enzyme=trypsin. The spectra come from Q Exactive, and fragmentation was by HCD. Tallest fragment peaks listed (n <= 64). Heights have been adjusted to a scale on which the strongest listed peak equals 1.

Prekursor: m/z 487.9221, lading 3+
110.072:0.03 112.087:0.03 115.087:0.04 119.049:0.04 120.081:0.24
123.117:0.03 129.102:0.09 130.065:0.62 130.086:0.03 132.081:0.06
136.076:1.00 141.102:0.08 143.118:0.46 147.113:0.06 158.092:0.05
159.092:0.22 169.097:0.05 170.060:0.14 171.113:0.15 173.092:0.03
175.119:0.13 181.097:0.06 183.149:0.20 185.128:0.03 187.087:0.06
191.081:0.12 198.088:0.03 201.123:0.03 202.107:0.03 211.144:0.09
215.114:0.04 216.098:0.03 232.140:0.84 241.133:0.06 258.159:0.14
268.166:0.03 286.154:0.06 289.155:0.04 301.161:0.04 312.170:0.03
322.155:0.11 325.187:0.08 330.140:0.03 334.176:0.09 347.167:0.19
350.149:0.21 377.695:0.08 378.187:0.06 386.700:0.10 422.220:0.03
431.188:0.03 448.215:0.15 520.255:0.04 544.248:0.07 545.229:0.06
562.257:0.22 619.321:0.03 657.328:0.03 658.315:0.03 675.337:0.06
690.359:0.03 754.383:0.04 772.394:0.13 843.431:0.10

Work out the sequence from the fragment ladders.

With a charge of 3+, the precursor at m/z 487.9221 amounts to 1460.744 Da as a neutral molecule.

y-ion ladder, read starting at the C-terminus, from H2O plus a proton (19.018):
y1 175.119: +156.101 = R
y2 232.140: +57.021 = G
y3 347.167: +115.027 = maybe D
y4 448.215: +101.048 = T
y5 562.257: +114.042 = N
y6 675.337: +113.080 = L/I
y7 772.394: +97.057 = P
y8 843.431: +71.037 = A
Whole peptide (MH+) minus the last y ion: 618.32 = a gap, left open

b ladder, starting at 1.007 for a proton, read from the N-terminus:
b2 171.113: +170.106 = a mass that would fit A + V, or G + L/I
b3 334.176: +163.063 = Y
b4 520.255: +186.079 = W
b5 619.321: +99.066 = V
b6 690.359: +71.038 = A

So far the sequence reads [170.106]YWVAPLNT[115.027]GR, with masses in place of the unread parts. Leu and Ile weigh the same, so both are written L.

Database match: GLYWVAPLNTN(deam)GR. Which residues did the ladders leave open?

170.106: GL, 170.106 by calculation
115.027: N(deam), 115.027 by calculation
The peptide's calculated mass is 1460.741 Da.

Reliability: 99%
Fragment ions:
- imm. R-NH3, 112.087
- imm. Y, 136.076
- int AP-CO, 141.102
- a2, 143.118
- y1-NH3, 158.092
- imm. W, 159.092
- int AP, 169.097
- b2, 171.113
- y1, 175.119
- int PL-CO, 183.149
- int PL, 211.144
- y2-NH3, 215.114
- y4-NH3++, 216.098
- y2, 232.140
- int WV-CO, 258.159
- int VAP, 268.166
- int WV, 286.154
- int YW-CO, 322.155
- int PLN, 325.187
- y3-NH3, 330.140
- b3, 334.176
- y3, 347.167
- int YW, 350.149
- y7-H2O++, 377.695
- y7-NH3++, 378.187
- y7++, 386.700
- y8++, 422.220
- y4-NH3, 431.188
- y4, 448.215
- b4, 520.255
- y5-H2O, 544.248
- y5-NH3, 545.229
- y5, 562.257
- b5, 619.321
- y6-H2O, 657.328
- y6-NH3, 658.315
- y6, 675.337
- b6, 690.359
- y7-H2O, 754.383
- y7, 772.394
- y8, 843.431